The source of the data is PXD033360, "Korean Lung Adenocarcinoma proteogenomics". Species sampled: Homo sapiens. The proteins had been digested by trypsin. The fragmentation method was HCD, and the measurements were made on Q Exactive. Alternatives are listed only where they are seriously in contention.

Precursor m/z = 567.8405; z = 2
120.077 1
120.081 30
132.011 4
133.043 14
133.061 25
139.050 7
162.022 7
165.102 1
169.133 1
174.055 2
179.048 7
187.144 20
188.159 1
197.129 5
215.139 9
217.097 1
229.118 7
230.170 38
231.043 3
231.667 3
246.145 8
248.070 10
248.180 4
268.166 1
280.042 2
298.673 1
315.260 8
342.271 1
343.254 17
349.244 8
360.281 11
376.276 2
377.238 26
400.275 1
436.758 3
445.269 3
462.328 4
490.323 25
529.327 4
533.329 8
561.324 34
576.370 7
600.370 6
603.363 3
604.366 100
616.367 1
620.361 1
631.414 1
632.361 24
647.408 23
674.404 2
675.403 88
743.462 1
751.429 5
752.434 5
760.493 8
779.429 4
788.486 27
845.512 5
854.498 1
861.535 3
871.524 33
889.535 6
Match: [TMT6plex]-FLNALTLN
Probability: 99%
Also possible: none found
Mods: a TMT 6/10/11-plex tag on the N-terminus
Calculated monoisotopic mass: 1133.6647 Da
Error: +1.5 ppm
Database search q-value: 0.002
Taxon: Homo sapiens
Neutral mass: 1133.666 Da
Specificity: one end was not made by the enzyme
Order not fixed by the main ion series: none
Annotation: 120.081 -> imm(F); 133.061 -> y1; 187.144 -> int(LT-CO); 197.129 -> int(LT-H2O); 215.139 -> int(LT); 229.118 -> y2-NH3; 230.170 -> whole tag; 246.145 -> y2; 349.244 -> a1; 377.238 -> b1; 462.328 -> a2; 490.323 -> b2; 576.370 -> a3; 604.366 -> b3; 647.408 -> a4; 675.403 -> b4; 760.493 -> a5; 788.486 -> b5; 861.535 -> a6; 871.524 -> b6-H2O; 889.535 -> b6